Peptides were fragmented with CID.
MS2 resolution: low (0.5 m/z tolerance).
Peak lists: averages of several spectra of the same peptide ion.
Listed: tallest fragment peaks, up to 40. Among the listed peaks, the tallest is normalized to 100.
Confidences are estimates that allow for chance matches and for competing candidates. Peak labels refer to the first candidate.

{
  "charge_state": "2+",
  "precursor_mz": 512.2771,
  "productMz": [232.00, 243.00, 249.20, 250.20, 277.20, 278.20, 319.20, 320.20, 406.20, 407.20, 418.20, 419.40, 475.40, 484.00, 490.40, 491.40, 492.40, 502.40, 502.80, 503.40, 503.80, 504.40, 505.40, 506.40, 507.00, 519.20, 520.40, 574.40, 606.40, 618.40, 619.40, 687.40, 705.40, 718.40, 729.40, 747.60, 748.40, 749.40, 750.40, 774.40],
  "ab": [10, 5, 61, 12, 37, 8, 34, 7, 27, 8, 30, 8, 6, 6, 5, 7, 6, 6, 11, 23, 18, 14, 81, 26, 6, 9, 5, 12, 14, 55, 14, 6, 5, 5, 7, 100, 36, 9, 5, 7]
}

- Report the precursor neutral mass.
  From (m/z − 1.00728) × 2 we get 1022.540 Da.

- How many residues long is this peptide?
  It has 9 residues.

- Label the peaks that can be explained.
  232.00 is y2, 319.20 is y3, 418.20 is y4, 505.40 is y5, 618.40 is y6, 747.60 is y7, 277.20 is b2, 406.20 is b3, 519.20 is b4, 606.40 is b5, 705.40 is b6, 729.40 is y7-H2O, 687.40 is b6-H2O, 774.40 is b7-H2O, 249.20 is a2, 491.40 is a4, 503.40 is parent-H2O++, 407.20 is b3 isotope, 419.40 is y4 isotope, 506.40 is y5 isotope, 619.40 is y6 isotope, 748.40 is y7 isotope

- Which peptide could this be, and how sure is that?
  YLELSVSGR
How sure: 0.99

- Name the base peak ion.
  The ion y7 accounts for m/z 747.60: the last 7 residues (ELSVSGR), charge 1+.